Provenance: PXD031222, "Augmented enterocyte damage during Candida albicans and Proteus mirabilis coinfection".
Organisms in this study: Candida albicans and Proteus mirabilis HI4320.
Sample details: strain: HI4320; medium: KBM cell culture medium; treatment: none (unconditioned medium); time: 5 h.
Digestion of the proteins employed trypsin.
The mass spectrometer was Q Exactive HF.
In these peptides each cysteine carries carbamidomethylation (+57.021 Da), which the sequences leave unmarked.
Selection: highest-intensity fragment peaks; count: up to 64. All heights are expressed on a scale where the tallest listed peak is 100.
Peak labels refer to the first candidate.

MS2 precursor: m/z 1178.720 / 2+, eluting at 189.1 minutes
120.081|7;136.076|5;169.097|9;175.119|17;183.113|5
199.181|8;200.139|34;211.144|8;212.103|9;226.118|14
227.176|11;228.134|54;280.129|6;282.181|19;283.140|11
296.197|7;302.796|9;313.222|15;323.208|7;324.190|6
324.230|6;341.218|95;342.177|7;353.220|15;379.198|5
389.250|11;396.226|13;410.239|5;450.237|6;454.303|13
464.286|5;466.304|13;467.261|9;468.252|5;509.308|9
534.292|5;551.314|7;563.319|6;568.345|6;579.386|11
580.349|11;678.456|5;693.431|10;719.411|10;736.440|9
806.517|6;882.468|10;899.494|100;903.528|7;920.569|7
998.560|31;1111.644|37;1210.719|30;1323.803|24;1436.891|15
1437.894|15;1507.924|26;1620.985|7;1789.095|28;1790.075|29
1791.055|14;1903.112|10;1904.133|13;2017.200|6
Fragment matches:
* 175.119 = y1
* 389.250 = y3
* 899.494 = y8
* 998.560 = y9
* 1111.644 = y10
* 1210.719 = y11
* 1323.803 = y12
* 1436.891 = y13
* 1507.924 = y14
* 1620.985 = y15
* 1789.095 = y17
* 1903.112 = y18
* 228.134 = b2
* 341.218 = b3
* 454.303 = b4
* 568.345 = b5
* 736.440 = b7
* 920.569 = b9
* 882.468 = y8-NH3
* 323.208 = b3-H2O
* 324.190 = b3-NH3
* 551.314 = b5-NH3
* 719.411 = b7-NH3
* 903.528 = b9-NH3
* 200.139 = a2
* 313.222 = a3
* 169.097 = int. PA
* 199.181 = int. LL-CO
* 212.103 = int. NP
* 227.176 = int. LL
* 282.181 = int. PAI
* 283.140 = int. NPA
* 353.220 = int. PAIA
* 396.226 = int. INPA
* 466.304 = int. PAIAL
* 579.386 = int. PAIALL
* 1437.894 = y13+i
Possible identities:
1. NLLINPAIALLVLVPGINETLR, probability 0.99
Modifications: none
Formula: C109H190N28O29
Source protein: Pyridoxamine 5'-phosphate oxidase (PMI1238, B4ETW8)
Order not fixed by the main ion series: N1-L2, P6-A7, P15-E19, T20-L21